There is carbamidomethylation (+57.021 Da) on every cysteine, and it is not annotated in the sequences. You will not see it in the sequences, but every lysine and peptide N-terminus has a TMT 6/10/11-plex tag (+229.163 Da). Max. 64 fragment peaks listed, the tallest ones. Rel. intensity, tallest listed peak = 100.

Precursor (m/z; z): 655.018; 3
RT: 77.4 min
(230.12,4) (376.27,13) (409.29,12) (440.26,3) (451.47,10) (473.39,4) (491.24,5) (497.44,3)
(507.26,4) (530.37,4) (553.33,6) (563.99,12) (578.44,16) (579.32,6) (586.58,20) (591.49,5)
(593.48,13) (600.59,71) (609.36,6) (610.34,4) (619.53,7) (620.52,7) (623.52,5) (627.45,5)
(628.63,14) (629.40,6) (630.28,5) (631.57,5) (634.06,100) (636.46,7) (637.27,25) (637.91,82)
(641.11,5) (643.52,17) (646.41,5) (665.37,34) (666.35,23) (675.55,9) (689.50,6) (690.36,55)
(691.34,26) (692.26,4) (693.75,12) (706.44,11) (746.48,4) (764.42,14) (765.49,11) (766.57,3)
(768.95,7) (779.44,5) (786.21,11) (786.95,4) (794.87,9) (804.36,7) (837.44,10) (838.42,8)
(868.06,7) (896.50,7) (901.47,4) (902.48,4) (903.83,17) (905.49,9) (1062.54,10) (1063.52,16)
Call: TMLDFPQHVSSDK
Confidence: 99%
Mods: only the fixed ones
Intensity explained: 39%
Cleavages seen: 8 of 12
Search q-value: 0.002
From protein: Neurolysin, mitochondrial (NLN, Q9BYT8)
Organism: Homo sapiens
Neutral mass: 1962.032 Da
Order not fixed by the main ion series: T1-D4, P6-Q7
Fragment annotation: {"376.27": "y1", "451.47": "y6^2", "473.39": "y2-H2O", "491.24": "y2", "563.99": "y8^2", "578.44": "y3", "579.32": "y3+i", "600.59": "b8^2", "637.27": "y9^2", "665.37": "y4", "690.36": "b4", "691.34": "b4+i", "693.75": "b10^2", "746.48": "y5-H2O", "764.42": "y5", "794.87": "b12^2", "837.44": "b5", "901.47": "y6", "1062.54": "b7"}

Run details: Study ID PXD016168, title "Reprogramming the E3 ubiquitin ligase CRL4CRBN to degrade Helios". Origin (species): Homo sapiens. The sample: run type: fraction series; strain: Jurkat; material: cells; health: T-cell acute lymphoblastic leukemia cell line; time: 4 hours; tmt channels: vehicle (DMSO) x3, ALV1 1 µM, ALV2 1 µM; fraction: 3. Cleavage enzyme: trypsin. Precursors were fragmented using CID; instrument: Orbitrap Fusion Lumos. Fragment masses are of low resolution, good to about 0.5 m/z.